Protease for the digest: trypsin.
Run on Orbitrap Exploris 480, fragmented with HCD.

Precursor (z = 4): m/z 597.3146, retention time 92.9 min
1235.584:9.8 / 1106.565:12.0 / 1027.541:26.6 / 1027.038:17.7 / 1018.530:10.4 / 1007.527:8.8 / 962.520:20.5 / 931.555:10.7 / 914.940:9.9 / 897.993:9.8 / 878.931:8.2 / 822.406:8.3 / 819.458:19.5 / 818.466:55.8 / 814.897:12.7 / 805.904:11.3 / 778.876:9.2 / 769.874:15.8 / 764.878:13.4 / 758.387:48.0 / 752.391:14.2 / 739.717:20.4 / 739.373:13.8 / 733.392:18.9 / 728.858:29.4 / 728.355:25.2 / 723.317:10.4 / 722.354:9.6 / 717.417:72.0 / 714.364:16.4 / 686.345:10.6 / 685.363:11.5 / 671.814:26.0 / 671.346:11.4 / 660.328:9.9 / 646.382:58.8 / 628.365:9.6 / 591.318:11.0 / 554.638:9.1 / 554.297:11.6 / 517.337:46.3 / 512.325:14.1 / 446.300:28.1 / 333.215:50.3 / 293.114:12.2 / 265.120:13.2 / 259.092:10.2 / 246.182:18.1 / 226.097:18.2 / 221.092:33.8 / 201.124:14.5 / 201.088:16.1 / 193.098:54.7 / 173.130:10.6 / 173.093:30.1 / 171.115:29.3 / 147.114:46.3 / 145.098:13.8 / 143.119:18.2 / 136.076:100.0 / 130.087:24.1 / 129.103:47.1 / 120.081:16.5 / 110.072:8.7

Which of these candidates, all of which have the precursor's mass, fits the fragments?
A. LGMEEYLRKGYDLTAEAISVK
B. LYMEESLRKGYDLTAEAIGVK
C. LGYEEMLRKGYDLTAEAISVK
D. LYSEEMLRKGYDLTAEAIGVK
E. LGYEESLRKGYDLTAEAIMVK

Answer: C
The number of matched b and y ions is 14 for A, 4 for B, 16 for C, 4 for D and 9 for E.

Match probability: 0.99
Ion assignments: 129.10 y1-H2O+ | 130.09 y1-NH3+ | 136.08 imm Y | 143.12 a2+ | 145.10 TA-CO internal | 147.11 y1+ | 171.12 b2+ | 173.09 TA internal | 173.13 IS-CO internal | 193.10 GY-CO internal | 201.09 AE internal | 201.12 IS internal | 221.09 GY internal | 246.18 y2+ | 259.09 EE internal | 265.12 YE-CO internal | 293.11 YE internal | 333.22 y3+ | 446.30 y4+ | 517.34 y5+ | 628.37 y6-H2O+ | 646.38 y6+ | 714.36 b19+++ | 717.42 y7+ | 728.36 b12++ | 728.86 b12++ isotope | 758.39 y20+++ | 818.47 y8+ | 897.99 y16++ | 931.56 y9+ | 962.52 y17++ | 1018.53 b18-H2O++ | 1027.04 y18++ | 1027.54 y18++ isotope